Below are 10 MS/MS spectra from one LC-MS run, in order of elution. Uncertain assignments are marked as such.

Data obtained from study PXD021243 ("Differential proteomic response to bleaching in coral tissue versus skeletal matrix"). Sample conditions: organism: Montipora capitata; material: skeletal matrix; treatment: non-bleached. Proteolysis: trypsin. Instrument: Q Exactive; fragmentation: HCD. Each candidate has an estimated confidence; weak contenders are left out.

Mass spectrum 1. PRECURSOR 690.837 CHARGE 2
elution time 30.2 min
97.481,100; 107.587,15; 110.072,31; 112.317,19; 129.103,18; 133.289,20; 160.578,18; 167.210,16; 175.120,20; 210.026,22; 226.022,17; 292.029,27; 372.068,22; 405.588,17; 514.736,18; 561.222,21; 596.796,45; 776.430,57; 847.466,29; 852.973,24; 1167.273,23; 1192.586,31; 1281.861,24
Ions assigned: none made
Proposed peptide: no confident match

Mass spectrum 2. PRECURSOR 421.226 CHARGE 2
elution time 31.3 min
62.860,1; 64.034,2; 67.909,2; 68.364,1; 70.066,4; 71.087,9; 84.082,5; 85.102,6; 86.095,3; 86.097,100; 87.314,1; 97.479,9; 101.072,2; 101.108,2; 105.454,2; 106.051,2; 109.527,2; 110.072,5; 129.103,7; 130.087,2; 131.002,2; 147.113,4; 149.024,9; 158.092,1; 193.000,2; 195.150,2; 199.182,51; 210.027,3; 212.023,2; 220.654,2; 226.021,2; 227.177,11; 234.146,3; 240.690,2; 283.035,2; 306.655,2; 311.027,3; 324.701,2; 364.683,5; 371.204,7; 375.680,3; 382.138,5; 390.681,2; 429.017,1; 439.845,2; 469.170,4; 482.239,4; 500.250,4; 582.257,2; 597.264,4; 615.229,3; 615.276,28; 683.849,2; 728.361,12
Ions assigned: 147.11 [y1]; 234.15 [y2]; 371.20 [y3]; 500.25 [y4]; 615.28 [y5]; 728.36 [y6]; 364.68 [y6^2]; 227.18 [b2]; 129.10 [y1-H2O]; 130.09 [y1-NH3]; 482.24 [y4-H2O]; 597.26 [y5-H2O]; 199.18 [a2]; 382.14 [internal DEH]; 469.17 [internal DEHS]; 84.08 [imm. K-NH3]; 86.10 [imm. L/I]; 101.11 [imm. K]; 110.07 [imm. H]
Proposed peptide: LLDEHSK 0.95

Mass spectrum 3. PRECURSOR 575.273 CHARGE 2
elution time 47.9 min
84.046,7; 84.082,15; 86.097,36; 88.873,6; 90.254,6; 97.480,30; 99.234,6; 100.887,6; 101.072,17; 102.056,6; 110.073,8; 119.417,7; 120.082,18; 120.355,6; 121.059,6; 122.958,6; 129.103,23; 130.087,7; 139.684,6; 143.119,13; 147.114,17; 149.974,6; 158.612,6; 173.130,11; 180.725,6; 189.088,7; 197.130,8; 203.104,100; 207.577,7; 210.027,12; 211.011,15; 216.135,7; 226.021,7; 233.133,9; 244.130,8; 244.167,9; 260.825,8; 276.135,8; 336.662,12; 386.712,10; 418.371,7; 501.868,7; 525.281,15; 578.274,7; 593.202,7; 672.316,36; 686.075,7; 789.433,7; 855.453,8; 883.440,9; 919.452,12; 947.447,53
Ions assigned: none made
Proposed peptide: none found

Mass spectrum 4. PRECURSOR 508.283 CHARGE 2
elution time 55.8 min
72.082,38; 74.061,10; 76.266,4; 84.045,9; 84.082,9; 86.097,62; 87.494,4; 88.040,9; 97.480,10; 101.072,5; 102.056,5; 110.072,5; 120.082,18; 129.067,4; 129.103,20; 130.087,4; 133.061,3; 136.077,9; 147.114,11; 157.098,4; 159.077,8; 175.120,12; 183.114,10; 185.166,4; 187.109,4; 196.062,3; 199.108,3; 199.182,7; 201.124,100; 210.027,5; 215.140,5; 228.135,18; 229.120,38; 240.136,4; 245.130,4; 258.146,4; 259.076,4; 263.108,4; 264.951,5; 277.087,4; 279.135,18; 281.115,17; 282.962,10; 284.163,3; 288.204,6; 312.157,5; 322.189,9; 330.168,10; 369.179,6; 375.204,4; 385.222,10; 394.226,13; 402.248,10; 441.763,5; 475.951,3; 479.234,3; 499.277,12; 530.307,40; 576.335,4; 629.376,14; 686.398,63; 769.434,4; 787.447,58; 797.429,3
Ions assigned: 175.12 [y1]; 288.20 [y2]; 402.25 [y3]; 530.31 [y4]; 629.38 [y5]; 686.40 [y6]; 787.45 [y7]; 394.23 [y7^2]; 229.12 [b2]; 330.17 [b3]; 385.22 [y3-NH3]; 769.43 [y7-H2O]; 441.76 [y8-H2O^2]; 312.16 [b3-H2O]; 369.18 [b4-H2O]; 88.04 [a1]; 201.12 [a2]; 499.28 [precursor-H2O^2]; 129.10 [internal GV-CO]; 157.10 [internal GV]; 159.08 [internal TG]; 215.14 [internal LT]; 228.14 [internal VQ]; 240.14 [internal TGV-H2O]; 258.15 [internal TGV]; 72.08 [imm. V]; 74.06 [imm. T]; 84.05 [imm. Q-NH3]; 86.10 [imm. L/I]; 101.07 [imm. Q]
Proposed peptide: DLTGVQNLR 0.98

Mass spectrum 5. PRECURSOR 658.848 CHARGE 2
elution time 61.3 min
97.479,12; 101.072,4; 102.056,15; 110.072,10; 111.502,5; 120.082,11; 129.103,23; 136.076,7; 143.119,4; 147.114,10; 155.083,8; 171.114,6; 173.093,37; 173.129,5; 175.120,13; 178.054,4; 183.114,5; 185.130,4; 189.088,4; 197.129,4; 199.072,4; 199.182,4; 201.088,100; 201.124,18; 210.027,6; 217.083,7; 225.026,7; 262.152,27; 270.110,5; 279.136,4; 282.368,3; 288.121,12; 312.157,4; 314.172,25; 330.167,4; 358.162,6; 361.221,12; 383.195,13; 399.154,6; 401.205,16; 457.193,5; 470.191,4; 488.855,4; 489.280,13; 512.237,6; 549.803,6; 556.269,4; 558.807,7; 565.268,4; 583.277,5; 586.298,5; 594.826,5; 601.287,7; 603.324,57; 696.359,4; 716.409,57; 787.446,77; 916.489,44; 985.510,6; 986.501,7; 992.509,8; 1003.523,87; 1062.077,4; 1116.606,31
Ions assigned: 175.12 [y1]; 262.15 [y2]; 361.22 [y3]; 489.28 [y4]; 603.32 [y5]; 716.41 [y6]; 787.45 [y7]; 916.49 [y8]; 1003.52 [y9]; 1116.61 [y10]; 558.81 [y10^2]; 201.09 [b2]; 314.17 [b3]; 401.21 [b4]; 601.29 [b6]; 586.30 [y5-NH3]; 985.51 [y9-H2O]; 986.50 [y9-NH3]; 549.80 [y10-H2O^2]; 383.20 [b4-H2O]; 512.24 [b5-H2O]; 583.28 [b6-H2O]; 696.36 [b7-H2O]; 173.09 [a2]; 173.13 [internal LS-CO]; 183.11 [internal LS-H2O]; 185.13 [internal AL]; 189.09 [internal SE-CO]; 199.07 [internal SE-H2O]; 201.12 [internal LS]; 217.08 [internal SE]; 270.11 [internal SEA-H2O]; 288.12 [internal SEA]; 312.16 [internal ELS-H2O]; 330.17 [internal ELS]; 101.07 [imm. Q]; 102.06 [imm. E]
Proposed peptide: AELSEALNQVSR 0.99

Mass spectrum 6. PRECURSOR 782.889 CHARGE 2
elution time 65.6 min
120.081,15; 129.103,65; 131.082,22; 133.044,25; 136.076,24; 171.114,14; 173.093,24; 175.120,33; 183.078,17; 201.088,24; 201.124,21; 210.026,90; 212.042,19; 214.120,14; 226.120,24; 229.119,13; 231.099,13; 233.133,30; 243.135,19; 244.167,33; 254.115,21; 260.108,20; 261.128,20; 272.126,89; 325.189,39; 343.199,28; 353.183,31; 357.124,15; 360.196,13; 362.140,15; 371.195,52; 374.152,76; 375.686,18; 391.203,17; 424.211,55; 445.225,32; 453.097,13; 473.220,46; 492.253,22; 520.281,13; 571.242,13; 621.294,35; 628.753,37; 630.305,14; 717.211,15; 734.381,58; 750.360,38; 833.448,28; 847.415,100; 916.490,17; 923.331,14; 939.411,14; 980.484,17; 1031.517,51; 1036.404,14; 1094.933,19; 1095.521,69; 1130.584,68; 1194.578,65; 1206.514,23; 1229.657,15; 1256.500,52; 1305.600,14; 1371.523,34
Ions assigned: 244.17 [y2]; 391.20 [y3]; 492.25 [y4]; 621.29 [y5]; 734.38 [y6]; 833.45 [y7]; 980.48 [y8]; 1095.52 [y9]; 1194.58 [y10]; 201.09 [b2]; 272.13 [b3]; 371.20 [b4]; 129.10 [y1-H2O]; 916.49 [y8-CH4SO]; 1031.52 [y9-CH4SO]; 1130.58 [y10-CH4SO]; 1229.66 [y11-CH4SO]; 183.08 [b2-H2O]; 254.12 [b3-H2O]; 353.18 [b4-H2O]; 173.09 [a2]; 343.20 [a4]; 360.20 [internal M[Oxidation]VL]; 362.14 [internal VDM[Oxidation]]
Proposed peptide: EAAVVDM[Oxidation]VLETM[Oxidation]PK 0.99

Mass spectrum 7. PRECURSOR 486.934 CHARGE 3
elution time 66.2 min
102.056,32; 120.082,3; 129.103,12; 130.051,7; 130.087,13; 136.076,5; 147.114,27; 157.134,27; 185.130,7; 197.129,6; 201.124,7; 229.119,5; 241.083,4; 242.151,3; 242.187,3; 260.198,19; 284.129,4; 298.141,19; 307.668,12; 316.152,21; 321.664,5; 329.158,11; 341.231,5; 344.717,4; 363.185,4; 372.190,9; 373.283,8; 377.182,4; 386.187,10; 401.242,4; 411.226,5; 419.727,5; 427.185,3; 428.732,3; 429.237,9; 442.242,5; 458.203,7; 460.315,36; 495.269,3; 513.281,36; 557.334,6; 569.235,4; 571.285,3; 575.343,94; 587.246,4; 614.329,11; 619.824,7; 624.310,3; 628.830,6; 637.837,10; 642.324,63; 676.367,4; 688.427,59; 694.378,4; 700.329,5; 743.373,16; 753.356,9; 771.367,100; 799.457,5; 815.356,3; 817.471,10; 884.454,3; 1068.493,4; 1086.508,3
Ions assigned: none made
Proposed peptide: unassigned

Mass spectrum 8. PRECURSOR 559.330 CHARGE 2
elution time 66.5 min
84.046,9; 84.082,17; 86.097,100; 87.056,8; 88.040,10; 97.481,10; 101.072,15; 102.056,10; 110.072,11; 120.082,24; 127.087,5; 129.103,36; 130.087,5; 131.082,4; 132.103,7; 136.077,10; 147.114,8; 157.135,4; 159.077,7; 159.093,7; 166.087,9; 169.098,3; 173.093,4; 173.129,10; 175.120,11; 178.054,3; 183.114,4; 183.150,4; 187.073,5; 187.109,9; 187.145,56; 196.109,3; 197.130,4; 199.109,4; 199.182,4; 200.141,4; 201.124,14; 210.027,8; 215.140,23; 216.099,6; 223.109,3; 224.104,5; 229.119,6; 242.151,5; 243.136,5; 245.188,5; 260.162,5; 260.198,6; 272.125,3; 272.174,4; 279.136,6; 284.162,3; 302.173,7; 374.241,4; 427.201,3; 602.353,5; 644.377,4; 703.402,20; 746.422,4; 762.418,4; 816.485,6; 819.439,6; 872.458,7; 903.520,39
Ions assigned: 147.11 [y1]; 260.20 [y2]; 374.24 [y3]; 602.35 [y5]; 703.40 [y6]; 816.49 [y7]; 903.52 [y8]; 215.14 [b2]; 302.17 [b3]; 129.10 [y1-H2O]; 130.09 [y1-NH3]; 197.13 [b2-H2O]; 284.16 [b3-H2O]; 187.15 [a2]; 173.13 [internal LS-CO]; 183.11 [internal LS-H2O]; 201.12 [internal LS]; 229.12 [internal VE]; 84.05 [imm. E-H2O]; 84.08 [imm. K-NH3]; 86.10 [imm. L/I]; 87.06 [imm. N]; 102.06 [imm. E]
Proposed peptide: TLSITVENLK 0.99

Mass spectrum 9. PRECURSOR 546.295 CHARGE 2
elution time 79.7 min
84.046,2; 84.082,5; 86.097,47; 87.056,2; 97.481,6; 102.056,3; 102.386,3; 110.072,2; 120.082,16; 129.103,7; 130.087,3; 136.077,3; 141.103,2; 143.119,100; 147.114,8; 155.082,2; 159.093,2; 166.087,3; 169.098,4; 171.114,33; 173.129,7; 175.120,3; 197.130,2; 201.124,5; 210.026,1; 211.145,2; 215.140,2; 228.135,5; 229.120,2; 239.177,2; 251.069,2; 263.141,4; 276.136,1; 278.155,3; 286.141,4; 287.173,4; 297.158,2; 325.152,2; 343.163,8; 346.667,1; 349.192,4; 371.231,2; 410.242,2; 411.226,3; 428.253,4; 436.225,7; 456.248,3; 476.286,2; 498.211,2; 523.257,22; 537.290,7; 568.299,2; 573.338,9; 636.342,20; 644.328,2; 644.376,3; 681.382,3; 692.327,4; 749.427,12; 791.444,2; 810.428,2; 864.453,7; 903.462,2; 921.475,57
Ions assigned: 147.11 [y1]; 278.16 [y2]; 349.19 [y3]; 436.23 [y4]; 523.26 [y5]; 636.34 [y6]; 749.43 [y7]; 864.45 [y8]; 921.48 [y9]; 171.11 [b2]; 228.14 [b3]; 343.16 [b4]; 456.25 [b5]; 129.10 [y1-H2O]; 130.09 [y1-NH3]; 903.46 [y9-H2O]; 325.15 [b4-H2O]; 143.12 [a2]; 428.25 [a5]; 537.29 [precursor-H2O^2]; 173.13 [internal IS-CO]; 201.12 [internal IS]; 229.12 [internal DL]; 286.14 [internal IGD]; 84.08 [imm. K-NH3]; 86.10 [imm. L/I]
Proposed peptide: GIGDLISSAMK 0.99

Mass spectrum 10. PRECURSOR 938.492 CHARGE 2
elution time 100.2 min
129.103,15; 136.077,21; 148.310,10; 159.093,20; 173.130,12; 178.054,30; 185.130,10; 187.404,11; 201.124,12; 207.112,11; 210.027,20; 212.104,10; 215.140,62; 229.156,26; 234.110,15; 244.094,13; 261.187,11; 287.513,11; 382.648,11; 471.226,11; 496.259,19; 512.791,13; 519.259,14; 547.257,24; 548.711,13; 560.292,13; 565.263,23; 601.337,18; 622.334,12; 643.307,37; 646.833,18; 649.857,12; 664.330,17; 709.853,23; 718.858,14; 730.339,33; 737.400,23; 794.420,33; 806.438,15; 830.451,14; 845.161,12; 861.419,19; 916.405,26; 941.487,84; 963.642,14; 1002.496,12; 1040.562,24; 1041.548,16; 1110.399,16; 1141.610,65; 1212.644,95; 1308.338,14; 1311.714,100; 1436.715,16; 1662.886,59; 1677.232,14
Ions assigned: 737.40 [y7]; 794.42 [y8]; 941.49 [y9]; 1040.56 [y10]; 1141.61 [y11]; 1212.64 [y12]; 1311.71 [y13]; 565.26 [b6]; 664.33 [b7]; 547.26 [b6-H2O]
Proposed peptide: SSFSGVVATVFGSTGFLGR 0.90